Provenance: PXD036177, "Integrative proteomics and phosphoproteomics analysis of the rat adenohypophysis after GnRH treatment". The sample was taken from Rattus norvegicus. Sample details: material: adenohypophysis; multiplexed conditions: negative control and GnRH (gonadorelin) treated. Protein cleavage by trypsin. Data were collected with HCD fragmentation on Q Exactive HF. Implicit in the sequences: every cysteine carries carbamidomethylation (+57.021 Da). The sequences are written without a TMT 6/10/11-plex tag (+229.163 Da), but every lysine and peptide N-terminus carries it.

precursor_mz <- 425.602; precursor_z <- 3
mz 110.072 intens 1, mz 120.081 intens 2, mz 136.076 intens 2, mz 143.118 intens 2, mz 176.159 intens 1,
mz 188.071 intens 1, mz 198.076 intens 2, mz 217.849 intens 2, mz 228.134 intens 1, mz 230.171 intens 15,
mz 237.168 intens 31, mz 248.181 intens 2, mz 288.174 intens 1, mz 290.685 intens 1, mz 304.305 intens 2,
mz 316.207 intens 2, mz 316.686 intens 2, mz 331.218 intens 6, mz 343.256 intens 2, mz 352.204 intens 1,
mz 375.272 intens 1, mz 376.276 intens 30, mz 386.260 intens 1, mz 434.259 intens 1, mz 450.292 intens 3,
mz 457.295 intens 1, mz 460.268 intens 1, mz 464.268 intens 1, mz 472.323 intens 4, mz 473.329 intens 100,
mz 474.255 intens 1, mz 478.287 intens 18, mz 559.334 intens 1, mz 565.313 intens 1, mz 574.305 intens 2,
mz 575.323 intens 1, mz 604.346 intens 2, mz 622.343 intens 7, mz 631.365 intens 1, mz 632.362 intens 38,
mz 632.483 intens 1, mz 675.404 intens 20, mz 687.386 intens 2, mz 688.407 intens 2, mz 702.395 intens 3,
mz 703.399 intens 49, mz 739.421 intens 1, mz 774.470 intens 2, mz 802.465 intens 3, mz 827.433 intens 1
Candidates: {"TFPGAVPK": "very high"}
Modifications: only the fixed ones; Backbone bonds with an ion: 6 of 7; Species: Rattus norvegicus; Stretches of unproven order: P3-G4
Peak labels: y1 = 376.276; y2 = 473.329; y2++ = 237.168; b1 = 331.218; b2 = 478.287; b4 = 632.362; b5 = 703.399; b6 = 802.465; a2 = 450.292; a5 = 675.404; a6 = 774.470; internal GAV = 228.134; Imm-F = 120.081; intact tag = 230.171